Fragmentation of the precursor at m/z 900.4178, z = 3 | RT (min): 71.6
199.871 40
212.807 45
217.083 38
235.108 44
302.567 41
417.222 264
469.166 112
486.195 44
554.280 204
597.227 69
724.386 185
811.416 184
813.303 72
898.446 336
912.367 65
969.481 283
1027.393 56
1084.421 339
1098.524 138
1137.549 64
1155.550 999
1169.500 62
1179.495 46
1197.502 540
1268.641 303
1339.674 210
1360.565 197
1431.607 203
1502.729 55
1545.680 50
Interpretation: SEDHQTDVDGLYAIGEASSGLHGANR
Estimated probability: 99%
PTMs: none | Molecular formula: C111H171N35O44 | Bonds covered: 18 of 25 | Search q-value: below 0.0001 | Precursor neutral mass: 2698.232 Da | Residues the ladder does not order: S1-E2, D3-H4, T6-D7, G20-L21, G23-R26
Identified fragments:
* 217.083 = b2
* 235.108 = internal YA
* 417.222 = y4
* 469.166 = b4
* 554.280 = y5
* 597.227 = b5
* 724.386 = y7
* 811.416 = y8
* 813.303 = b7
* 898.446 = y9
* 912.367 = b8
* 969.481 = y10
* 1027.393 = b9
* 1084.421 = b10
* 1098.524 = y11
* 1137.549 = y12-H2O
* 1155.550 = y12
* 1169.500 = a11
* 1179.495 = b11-H2O
* 1197.502 = b11
* 1268.641 = y13
* 1339.674 = y14
* 1360.565 = b12
* 1431.607 = b13
* 1502.729 = y15

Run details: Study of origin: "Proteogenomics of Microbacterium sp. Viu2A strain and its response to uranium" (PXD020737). The sample material stems from Microbacterium sp. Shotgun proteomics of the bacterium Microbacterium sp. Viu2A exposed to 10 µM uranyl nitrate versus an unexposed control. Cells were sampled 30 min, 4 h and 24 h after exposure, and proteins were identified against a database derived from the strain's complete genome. Experimental condition: strain: Viu2A. The peptides result from digestion with trypsin. MS instrument: Q Exactive HF.